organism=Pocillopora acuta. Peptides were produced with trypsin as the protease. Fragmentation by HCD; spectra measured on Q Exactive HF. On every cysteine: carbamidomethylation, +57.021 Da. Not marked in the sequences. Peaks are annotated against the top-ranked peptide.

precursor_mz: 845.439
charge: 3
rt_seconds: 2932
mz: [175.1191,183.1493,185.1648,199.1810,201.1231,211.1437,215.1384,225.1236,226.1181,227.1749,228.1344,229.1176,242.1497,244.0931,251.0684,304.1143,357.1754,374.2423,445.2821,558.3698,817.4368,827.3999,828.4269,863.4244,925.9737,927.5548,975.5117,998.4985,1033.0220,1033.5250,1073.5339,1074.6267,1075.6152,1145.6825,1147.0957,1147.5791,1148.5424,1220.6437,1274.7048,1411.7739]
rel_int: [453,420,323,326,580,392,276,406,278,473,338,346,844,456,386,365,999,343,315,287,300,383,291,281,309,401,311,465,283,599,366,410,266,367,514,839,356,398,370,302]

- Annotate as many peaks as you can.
  374.2423 → y3
445.2821 → y4
558.3698 → y5
927.5548 → y9
1074.6267 → y10
1145.6825 → y11
1274.7048 → y12
1411.7739 → y13
925.9737 → y16²⁺
975.5117 → y17²⁺
1033.0220 → y18²⁺
1147.0957 → y20²⁺
242.1497 → b2
357.1754 → b3
225.1236 → b2-NH3
1033.5250 → y18²⁺ isotope

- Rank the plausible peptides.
  LQDIDVFEYHEAFAGQILANLK
Estimated confidence: very strong
Competing matches: none